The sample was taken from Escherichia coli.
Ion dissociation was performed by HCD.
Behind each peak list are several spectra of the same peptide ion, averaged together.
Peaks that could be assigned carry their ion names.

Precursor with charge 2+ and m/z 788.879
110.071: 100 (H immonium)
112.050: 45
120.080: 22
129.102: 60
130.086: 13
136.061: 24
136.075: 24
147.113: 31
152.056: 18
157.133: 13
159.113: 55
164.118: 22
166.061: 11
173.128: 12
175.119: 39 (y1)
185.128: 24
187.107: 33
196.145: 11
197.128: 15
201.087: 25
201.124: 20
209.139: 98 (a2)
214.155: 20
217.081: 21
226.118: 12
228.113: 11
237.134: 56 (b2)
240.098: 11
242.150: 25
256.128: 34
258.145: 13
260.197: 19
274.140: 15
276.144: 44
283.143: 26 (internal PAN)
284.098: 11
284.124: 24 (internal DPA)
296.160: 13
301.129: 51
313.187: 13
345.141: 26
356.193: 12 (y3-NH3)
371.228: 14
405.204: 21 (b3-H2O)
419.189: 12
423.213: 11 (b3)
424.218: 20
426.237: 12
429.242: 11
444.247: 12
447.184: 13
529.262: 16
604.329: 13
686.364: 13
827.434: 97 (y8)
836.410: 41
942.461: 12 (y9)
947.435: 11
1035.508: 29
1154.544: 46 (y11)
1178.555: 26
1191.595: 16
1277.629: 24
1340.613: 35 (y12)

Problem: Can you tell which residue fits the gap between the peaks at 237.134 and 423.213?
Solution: With a residue mass of 186.079, tryptophan (W) matches the gap of 186.079.

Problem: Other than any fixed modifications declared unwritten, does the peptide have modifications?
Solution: No, none to report.

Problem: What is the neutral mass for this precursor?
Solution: 1575.743 Da; that is (m/z − 1.00728) times 2.

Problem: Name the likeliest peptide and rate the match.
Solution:
1. HVWPDDPANTAPTR, confident

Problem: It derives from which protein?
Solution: ATP-dependent RNA helicase HrpB (hrpB, P37024), residues 790 to 803.